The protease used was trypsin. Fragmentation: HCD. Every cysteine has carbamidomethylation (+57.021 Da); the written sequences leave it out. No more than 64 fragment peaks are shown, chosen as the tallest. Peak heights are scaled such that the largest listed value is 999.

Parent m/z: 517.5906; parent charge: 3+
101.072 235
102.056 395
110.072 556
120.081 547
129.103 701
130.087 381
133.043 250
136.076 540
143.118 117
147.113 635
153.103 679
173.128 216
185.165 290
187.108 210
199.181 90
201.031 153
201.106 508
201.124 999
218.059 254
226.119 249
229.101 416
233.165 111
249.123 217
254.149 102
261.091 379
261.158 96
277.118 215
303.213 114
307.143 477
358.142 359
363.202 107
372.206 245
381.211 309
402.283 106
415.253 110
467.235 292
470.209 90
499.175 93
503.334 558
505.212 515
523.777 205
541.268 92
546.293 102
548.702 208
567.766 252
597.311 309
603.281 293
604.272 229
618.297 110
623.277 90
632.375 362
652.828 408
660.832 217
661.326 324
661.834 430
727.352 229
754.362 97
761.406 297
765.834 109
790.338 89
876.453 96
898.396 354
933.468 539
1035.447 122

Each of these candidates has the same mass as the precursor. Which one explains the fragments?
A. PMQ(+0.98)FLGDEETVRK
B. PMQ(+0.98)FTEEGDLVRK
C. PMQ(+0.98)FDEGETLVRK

Candidate A, PMQ(+0.98)FLGDEETVRK. Matched b and y ions stand at 19 for A, 10 for B and 10 for C.

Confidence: 99%
Peak labels: internal TV 201.124 | y1-H2O 129.103 | y1 147.113 | y4 503.334 | F immonium 120.081 | y8 933.468 | b4 505.212 | a2 201.106 | y11++ 661.834 | b2 229.101 | y11-H2O++ 652.828 | E immonium 102.056 | y1-NH3 130.087 | internal MQ(+0.98) 261.091 | y5 632.375 | b3 358.142 | y6++ 381.211 | y10++ 597.311 | y6 761.406 | y8++ 467.235 | y6-H2O++ 372.206 | y12++ 727.352 | internal Q(+0.98)F-CO 249.123 | internal TV-CO 173.128 | internal Q(+0.98)F 277.118 | y9++ 523.777 | y2 303.213 | internal FL-CO 233.165 | b5 618.297 | y3 402.283 | internal FL 261.158 | y7 876.453 | b7 790.338